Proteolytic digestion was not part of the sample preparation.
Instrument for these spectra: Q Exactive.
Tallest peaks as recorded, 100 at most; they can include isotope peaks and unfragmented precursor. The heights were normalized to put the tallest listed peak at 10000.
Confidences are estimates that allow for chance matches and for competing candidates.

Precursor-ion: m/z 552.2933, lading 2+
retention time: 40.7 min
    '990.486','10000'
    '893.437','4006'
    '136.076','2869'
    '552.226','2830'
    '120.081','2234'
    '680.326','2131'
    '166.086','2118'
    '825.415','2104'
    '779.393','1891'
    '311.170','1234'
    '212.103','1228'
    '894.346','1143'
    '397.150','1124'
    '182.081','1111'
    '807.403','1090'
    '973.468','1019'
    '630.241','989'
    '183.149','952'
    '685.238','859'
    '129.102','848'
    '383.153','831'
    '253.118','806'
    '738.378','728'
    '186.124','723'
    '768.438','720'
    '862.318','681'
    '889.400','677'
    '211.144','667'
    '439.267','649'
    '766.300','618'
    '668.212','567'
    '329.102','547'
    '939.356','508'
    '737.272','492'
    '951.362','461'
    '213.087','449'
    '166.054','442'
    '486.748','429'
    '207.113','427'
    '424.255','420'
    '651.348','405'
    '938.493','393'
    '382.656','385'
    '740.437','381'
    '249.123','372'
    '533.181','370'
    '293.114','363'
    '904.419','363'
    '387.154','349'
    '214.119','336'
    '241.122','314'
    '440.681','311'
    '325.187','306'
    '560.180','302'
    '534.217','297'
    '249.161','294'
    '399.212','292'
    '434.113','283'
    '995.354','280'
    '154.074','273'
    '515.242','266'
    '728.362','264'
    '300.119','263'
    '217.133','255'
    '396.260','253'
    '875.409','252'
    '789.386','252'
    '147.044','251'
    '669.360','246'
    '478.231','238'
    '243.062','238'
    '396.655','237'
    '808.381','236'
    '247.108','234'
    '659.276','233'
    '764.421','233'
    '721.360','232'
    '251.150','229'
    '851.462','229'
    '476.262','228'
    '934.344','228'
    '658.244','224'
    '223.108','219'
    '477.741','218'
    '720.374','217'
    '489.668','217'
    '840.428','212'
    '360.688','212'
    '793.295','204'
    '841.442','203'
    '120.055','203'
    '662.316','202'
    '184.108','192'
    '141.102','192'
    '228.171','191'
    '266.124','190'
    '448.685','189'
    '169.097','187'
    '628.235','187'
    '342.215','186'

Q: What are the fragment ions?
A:
- y1, 166.086
- y2, 253.118
- y6, 680.326
- y7, 779.393
- y8, 893.437
- y9, 990.486
- b2, 211.144
- b3, 325.187
- b4, 424.255
- b8, 851.462
- b9, 938.493
- y5-18, 534.217
- y6-18, 662.316
- y9-17, 973.468
- y9-18^2, 486.748
- a2, 183.149
- a4, 396.260
- int PN-28, 184.108
- int NV-28, 186.124
- int PN, 212.103
- int PD, 213.087
- int NV, 214.119
- int VK, 228.171
- int PDS, 300.119
- int PNV, 311.170
- int NVK, 342.215
- int PDSS, 387.154
- int PNVK, 439.267
- int PNVKPD, 651.348
- immonium F, 120.081

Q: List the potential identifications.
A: LPNVKPDSSF - 0.99

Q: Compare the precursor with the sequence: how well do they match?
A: Taking 552.2902 as the calculated m/z, the error equals +5.6 ppm.

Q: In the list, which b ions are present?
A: b2, b3, b4, b8 and b9.